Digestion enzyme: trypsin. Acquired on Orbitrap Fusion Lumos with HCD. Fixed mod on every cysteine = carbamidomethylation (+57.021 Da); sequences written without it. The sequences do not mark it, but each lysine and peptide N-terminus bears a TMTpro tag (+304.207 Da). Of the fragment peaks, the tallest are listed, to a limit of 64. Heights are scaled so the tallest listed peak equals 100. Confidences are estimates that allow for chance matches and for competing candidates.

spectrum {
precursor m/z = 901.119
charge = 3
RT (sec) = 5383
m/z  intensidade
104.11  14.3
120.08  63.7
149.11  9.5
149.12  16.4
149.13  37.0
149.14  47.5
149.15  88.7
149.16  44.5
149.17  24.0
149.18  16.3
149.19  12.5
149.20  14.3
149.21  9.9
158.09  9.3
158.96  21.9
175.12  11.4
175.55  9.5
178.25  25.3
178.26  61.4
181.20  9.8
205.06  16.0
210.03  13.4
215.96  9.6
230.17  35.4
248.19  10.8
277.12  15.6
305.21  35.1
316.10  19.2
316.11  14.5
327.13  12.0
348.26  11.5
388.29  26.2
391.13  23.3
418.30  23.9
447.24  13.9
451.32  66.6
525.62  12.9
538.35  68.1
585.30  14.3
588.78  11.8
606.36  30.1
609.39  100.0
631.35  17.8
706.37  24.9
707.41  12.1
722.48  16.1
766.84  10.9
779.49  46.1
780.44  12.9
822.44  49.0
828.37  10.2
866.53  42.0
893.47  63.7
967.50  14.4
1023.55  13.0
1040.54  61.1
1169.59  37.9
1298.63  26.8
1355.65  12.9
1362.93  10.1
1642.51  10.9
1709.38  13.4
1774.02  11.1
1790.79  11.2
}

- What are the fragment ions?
  imm(F) = 120.08, int(GM(ox)) = 205.06, int(FE) = 277.12, cleaved tag = 305.21, int(EEG) = 316.11, int(GM(ox)AD) = 391.13, b1 = 418.30, y1 = 451.32, y2 = 538.35, b3 = 606.36, y3 = 609.39, b4 = 707.41, y4 = 722.48, y5 = 779.49, b5 = 822.44, y6 = 866.53, b6 = 893.47, b7 = 1040.54, b8 = 1169.59, b9 = 1298.63, b10 = 1355.65

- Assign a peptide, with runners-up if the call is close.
  LGMTDAFEEGM(ox)ADFSGIASK 99%

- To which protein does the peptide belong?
  NK13 (Serpinb6b, O08804), residues 291 to 310.

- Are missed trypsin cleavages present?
  No missed sites.